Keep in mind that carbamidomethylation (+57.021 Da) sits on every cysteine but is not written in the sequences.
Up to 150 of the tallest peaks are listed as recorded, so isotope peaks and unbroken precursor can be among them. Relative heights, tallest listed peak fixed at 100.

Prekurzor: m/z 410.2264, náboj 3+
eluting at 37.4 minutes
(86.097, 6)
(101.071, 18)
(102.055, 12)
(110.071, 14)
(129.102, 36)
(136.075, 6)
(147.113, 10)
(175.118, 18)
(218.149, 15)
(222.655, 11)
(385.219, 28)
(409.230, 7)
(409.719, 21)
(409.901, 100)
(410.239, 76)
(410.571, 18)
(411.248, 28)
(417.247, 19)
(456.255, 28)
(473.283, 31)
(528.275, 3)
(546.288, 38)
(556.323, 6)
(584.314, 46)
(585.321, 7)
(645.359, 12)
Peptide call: RVEAQVEAQAK
Conf.: 0.99
Molecular formula: C51H89N17O18
Error: +0.2 ppm
Cleavages seen: 7 of 10
Protein match: Outer membrane porin F (oprF, Q88L46)
Precursor neutral mass: 1227.657 Da
Stretches of unproven order: R1-E3, A8-Q9
Explained peaks: 101.071 -> immonium Q, 102.055 -> immonium E, 129.102 -> y1-H2O, 147.113 -> y1, 218.149 -> y2, 385.219 -> b3, 417.247 -> y4, 456.255 -> b4, 528.275 -> y5-H2O, 546.288 -> y5, 556.323 -> a5, 584.314 -> b5, 585.321 -> b5 isotope, 645.359 -> y6

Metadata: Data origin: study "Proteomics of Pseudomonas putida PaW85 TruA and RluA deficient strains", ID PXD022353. Sample: Pseudomonas putida KT2440. The sample: strain: PaW85 (KT2440 isogenic); material: whole cells; genotype: truA deletion; medium: M9 glucose + casamino acids; time: mid-log phase. Peptides were produced with trypsin as the protease. Instrument used: LTQ Orbitrap XL.